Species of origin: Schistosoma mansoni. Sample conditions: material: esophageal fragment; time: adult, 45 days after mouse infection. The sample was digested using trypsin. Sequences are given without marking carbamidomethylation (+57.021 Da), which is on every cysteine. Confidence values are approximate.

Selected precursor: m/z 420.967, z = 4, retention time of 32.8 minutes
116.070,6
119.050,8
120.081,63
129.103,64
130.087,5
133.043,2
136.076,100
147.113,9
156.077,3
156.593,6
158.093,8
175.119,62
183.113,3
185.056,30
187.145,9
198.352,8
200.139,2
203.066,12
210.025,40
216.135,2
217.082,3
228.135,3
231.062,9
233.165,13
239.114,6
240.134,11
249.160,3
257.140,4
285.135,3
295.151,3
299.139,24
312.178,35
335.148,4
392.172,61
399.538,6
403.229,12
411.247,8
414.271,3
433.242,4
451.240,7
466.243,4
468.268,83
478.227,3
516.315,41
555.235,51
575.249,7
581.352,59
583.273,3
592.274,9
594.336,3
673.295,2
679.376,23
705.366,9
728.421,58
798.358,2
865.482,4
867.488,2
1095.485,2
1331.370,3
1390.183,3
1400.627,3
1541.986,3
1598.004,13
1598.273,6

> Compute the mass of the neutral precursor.
(m/z − 1.00728) × 4 = 1679.839 Da.

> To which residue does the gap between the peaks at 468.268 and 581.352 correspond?
Observed 113.084, residue mass 113.084, matched to leucine or isoleucine (L/I).

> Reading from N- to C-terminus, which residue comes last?
R = arginine.

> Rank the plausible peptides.
DDEKLNTHFIGVHR - 99%

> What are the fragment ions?
y1 +R (175.119); y2 +H (312.178); y2++ (156.593); y3 +V (411.247); y4 +G (468.268); y5 +I (581.352); y6 +F (728.421); y7 +H (865.482); y7++ (433.242); b2 +DD (231.062); y1-NH3 (158.093); y2-NH3 (295.151); y4-NH3 (451.240); b5-H2O (583.273); b7-H2O (798.358); a2 (203.066); internal-LN-CO (200.139); internal-LN (228.135); internal-TH (239.114); internal-HF-CO (257.140); internal-HF (285.135); internal-LNTH (466.243); imm F (120.081)

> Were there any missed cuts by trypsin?
Yes, 1: after K4.